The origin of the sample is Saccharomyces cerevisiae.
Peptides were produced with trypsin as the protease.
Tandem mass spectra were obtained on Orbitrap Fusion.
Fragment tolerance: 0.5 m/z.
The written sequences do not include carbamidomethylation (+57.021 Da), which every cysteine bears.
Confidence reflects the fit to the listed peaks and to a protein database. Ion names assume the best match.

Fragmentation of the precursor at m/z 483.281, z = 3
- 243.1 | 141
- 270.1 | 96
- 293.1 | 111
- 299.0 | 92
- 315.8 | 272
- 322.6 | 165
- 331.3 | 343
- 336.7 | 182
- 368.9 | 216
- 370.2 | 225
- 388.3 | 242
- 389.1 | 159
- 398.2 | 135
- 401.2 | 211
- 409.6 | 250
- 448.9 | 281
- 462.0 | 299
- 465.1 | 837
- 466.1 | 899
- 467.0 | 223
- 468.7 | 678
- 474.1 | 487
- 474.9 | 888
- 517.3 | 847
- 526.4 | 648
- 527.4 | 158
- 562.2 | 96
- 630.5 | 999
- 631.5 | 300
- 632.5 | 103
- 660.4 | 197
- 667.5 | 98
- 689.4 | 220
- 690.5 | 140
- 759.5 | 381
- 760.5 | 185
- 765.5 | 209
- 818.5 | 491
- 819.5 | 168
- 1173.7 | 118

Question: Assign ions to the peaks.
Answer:
388.3 y3 +LKK
517.3 y4 +E
630.5 y5 +I
315.8 y5^2
759.5 y6 +E
462.0 y7^2 +Y
270.1 b2 +LR
398.2 b3 +Q
526.4 b4 +Q
689.4 b5 +Y
818.5 b6 +E
409.6 b6^2
466.1 b7^2 +I
1173.7 b9 +EL
527.4 b4 iso1
631.5 y5 iso1
760.5 y6 iso1
819.5 b6 iso1

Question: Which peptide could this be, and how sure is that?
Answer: LRQQYEIELKK - very strong, 99%

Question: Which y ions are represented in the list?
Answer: y3, y4, y5, y6 and y7.

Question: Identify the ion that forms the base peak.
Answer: Identity of m/z 630.5: y5 - the last 5 residues (IELKK), charge 1+.

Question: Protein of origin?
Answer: SWI/SNF chromatin-remodeling complex subunit SWI1 (SWI1, P09547), residues 641 to 651.

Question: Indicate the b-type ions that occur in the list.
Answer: b2, b3, b4, b5, b6, b7 and b9.